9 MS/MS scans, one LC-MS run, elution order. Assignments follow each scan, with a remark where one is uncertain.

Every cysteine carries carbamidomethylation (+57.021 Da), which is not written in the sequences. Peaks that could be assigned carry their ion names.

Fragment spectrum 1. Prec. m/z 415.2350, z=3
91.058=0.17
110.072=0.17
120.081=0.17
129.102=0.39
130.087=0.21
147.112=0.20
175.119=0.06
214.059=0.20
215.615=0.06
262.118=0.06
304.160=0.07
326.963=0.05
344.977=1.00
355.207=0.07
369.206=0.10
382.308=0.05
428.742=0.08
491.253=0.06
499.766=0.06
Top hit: unassigned

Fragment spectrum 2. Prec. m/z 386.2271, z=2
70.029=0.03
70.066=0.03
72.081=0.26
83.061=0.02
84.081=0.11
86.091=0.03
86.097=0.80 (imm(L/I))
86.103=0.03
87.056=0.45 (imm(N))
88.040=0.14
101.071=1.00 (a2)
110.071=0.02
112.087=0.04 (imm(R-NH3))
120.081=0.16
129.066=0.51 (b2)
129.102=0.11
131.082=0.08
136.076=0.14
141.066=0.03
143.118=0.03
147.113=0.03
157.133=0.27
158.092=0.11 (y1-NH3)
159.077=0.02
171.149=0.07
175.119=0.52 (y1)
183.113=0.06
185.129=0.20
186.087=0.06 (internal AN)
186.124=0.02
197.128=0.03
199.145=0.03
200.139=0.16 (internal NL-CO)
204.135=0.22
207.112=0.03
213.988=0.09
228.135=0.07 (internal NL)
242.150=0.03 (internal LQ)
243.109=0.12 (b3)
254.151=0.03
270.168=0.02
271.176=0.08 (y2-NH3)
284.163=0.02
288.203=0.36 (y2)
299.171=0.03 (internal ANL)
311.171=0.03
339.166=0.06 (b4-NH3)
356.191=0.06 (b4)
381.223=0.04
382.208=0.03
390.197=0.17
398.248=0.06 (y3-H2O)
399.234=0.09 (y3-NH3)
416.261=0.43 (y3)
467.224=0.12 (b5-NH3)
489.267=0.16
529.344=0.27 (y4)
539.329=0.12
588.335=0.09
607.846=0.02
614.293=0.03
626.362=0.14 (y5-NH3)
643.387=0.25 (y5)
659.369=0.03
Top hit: GANLQIR, probability 80%
Another precursor seems to contribute: LAVVGEGK (2+), giving y1 147.11, b2 185.13, y2 204.14, y4 390.20, y5 489.27, y6 588.34, y7 659.37

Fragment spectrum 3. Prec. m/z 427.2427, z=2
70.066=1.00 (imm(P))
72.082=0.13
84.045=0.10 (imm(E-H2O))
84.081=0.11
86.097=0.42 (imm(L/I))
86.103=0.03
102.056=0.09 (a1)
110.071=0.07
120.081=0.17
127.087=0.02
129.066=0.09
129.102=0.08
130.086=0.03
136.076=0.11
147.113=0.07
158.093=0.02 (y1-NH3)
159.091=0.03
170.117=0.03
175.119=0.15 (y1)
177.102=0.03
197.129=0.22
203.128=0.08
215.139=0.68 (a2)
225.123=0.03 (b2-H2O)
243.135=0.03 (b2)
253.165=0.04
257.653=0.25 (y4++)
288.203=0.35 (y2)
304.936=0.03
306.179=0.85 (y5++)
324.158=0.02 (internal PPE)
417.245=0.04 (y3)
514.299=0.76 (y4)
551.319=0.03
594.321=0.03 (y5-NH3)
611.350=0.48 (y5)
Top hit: EIPPELR, probability 80%

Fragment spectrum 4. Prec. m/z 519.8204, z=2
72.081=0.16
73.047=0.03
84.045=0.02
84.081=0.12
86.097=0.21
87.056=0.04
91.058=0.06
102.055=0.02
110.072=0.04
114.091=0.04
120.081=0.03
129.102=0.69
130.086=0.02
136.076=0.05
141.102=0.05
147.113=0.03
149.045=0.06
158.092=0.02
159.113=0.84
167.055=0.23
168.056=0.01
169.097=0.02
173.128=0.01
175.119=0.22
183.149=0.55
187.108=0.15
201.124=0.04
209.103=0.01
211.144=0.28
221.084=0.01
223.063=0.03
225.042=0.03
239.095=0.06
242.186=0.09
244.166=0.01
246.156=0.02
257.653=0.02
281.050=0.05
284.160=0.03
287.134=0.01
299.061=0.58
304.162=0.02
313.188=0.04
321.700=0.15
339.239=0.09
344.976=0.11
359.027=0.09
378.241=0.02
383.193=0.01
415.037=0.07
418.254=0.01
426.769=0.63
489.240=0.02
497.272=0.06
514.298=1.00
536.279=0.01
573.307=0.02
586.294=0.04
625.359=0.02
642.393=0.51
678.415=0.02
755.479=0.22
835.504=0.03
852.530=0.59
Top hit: unknown

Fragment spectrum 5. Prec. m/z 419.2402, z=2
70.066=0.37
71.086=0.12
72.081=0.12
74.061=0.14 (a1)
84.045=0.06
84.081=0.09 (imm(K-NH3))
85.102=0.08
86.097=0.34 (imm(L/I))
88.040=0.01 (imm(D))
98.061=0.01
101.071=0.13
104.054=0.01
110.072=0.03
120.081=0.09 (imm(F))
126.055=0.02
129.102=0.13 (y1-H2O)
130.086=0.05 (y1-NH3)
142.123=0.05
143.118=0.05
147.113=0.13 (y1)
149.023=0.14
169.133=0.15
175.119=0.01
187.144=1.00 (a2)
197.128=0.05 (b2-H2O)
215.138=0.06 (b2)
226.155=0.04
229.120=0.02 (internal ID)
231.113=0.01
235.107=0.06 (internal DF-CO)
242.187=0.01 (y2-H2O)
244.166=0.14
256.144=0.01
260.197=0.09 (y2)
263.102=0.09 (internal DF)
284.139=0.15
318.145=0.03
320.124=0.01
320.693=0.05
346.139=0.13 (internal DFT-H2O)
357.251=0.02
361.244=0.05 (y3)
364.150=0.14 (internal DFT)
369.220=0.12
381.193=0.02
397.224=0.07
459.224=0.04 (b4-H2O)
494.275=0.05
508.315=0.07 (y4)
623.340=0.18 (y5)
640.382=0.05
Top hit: TIDFTIK, probability 90%

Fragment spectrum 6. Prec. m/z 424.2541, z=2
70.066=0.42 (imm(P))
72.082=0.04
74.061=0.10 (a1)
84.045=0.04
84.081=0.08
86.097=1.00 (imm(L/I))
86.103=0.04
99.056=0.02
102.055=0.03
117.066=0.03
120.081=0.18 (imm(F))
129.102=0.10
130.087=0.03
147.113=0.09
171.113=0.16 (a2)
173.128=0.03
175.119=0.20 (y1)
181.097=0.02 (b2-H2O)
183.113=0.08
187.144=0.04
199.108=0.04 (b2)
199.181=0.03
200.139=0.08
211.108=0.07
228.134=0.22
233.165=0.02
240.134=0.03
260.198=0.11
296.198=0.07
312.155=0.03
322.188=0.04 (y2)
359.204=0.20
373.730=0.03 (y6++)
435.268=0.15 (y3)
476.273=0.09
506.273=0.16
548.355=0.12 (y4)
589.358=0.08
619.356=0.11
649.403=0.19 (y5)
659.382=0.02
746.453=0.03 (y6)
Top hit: TPTILFR, probability 95%

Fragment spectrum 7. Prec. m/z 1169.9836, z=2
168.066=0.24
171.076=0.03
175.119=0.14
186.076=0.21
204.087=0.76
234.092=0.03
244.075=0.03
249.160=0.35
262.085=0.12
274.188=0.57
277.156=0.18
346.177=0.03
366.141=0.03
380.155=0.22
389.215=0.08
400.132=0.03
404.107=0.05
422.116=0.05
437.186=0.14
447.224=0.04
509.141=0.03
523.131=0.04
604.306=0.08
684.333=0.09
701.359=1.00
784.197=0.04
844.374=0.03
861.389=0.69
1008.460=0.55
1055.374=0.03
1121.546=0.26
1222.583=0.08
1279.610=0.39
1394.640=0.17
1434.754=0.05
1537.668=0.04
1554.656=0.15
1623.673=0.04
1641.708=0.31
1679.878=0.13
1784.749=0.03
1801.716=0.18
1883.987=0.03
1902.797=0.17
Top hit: no reliable match

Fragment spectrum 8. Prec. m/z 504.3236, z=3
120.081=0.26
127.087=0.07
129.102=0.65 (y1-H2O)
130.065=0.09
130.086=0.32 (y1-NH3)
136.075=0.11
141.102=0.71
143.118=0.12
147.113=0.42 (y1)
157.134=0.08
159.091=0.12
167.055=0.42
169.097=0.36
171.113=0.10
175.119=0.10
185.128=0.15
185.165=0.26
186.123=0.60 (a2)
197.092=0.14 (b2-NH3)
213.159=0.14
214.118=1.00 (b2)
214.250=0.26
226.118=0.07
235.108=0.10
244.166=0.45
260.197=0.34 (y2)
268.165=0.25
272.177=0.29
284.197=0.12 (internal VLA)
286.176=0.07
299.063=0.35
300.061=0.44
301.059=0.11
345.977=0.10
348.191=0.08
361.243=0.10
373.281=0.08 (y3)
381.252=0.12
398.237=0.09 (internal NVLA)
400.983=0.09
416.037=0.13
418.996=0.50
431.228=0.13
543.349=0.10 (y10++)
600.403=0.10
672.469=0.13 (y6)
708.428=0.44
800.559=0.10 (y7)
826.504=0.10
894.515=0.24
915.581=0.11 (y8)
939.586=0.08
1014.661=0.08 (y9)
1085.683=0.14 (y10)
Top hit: VNVLAVDKSVLLLK, probability 99%

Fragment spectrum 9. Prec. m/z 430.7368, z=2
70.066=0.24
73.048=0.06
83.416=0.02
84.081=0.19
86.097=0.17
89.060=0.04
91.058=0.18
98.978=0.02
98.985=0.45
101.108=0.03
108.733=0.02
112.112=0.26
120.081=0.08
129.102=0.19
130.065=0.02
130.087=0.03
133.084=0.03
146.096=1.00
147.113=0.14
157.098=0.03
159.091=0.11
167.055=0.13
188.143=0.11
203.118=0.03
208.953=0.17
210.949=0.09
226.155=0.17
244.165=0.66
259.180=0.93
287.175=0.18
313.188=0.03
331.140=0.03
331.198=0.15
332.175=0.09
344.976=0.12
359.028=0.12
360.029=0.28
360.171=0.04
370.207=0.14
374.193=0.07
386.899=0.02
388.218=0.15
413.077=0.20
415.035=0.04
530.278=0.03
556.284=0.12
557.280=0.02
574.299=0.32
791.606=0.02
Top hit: not identified

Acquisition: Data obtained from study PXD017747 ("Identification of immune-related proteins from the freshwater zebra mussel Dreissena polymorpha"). The sample was prepared from Dreissena polymorpha. The study looks for immune proteins of the zebra mussel Dreissena polymorpha by exposing pooled hemolymph ex vivo for 4 h to the protozoan Cryptosporidium parvum or to RNA poly I:C (a virus mimic), against unexposed controls. Hemocytes and plasma were analysed separately by label-free shotgun proteomics, with five replicates per condition and compartment. Digest: trypsin. The instrument was Q Exactive HF.